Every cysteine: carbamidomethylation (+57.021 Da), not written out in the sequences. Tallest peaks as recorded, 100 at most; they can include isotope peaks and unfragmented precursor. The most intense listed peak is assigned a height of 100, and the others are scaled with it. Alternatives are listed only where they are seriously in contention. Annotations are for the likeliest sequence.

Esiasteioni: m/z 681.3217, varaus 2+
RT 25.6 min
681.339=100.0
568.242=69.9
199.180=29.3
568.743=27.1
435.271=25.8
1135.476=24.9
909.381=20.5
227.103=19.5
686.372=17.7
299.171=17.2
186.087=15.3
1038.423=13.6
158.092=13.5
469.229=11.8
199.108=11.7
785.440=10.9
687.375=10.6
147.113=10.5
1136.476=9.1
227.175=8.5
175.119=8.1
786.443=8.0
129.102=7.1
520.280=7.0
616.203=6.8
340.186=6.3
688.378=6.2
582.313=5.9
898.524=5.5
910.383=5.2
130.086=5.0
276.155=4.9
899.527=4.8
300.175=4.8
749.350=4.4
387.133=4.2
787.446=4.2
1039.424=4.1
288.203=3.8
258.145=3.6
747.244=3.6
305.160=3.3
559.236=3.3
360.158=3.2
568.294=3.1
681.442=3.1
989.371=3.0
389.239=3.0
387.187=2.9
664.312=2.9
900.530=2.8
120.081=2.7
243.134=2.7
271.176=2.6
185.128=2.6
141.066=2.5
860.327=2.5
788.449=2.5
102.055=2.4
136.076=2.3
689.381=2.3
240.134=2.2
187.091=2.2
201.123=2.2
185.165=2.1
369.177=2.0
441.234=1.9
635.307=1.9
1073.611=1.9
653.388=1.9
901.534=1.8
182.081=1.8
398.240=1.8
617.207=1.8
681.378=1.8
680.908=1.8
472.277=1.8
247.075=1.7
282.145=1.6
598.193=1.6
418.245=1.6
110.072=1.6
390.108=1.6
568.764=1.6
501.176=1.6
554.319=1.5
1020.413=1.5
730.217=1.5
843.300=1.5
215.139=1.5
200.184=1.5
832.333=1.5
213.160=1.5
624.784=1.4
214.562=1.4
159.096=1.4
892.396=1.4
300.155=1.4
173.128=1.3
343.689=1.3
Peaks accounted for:
- y1 +K, 147.113
- y2 +E, 276.155
- y3 +L, 389.239
- y4 +M, 520.280
- y5 +D, 635.307
- y6 +N, 749.350
- y7 +C, 909.381
- y8 +E, 1038.423
- y9 +P, 1135.476
- y9 2+, 568.242
- y10 2+ +L, 624.784
- b2 +LL, 227.175
- y1-H2O, 129.102
- y1-NH3, 130.086
- y2-H2O, 258.145
- y8-H2O, 1020.413
- y9-H2O 2+, 559.236
- a2, 199.180
- internal PE-CO, 199.108
- internal LE-CO, 215.139
- internal PE, 227.103
- internal LE, 243.134
- internal DM, 247.075
- internal LPE, 340.186
- internal DML, 360.158
- internal PEC, 387.133
- internal CND, 390.108
- internal PECN, 501.176
- internal PECND, 616.203
- internal PECNDM, 747.244
- E immonium, 102.055
- a2 isotope, 200.184
- y9 2+ isotope, 568.743
- internal PECND isotope, 617.207
- y7 isotope, 910.383
- y8 isotope, 1039.424
- y9 isotope, 1136.476
Proposed peptide: LLPECNDMLEK, probable, 90%
Formula: C57H96N14O20S2
Monoisotopic mass: 1360.6367 Da
Mass error: -5.7 ppm
Share of listed intensity explained: 48%
Bond coverage: 10 of 10
Protein's organism: Legionella pneumophila

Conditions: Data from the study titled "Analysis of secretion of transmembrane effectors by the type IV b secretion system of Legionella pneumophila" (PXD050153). The sample analysed here came from Legionella pneumophila. The sample was digested using trypsin. Instrument: Q Exactive; fragmentation: HCD.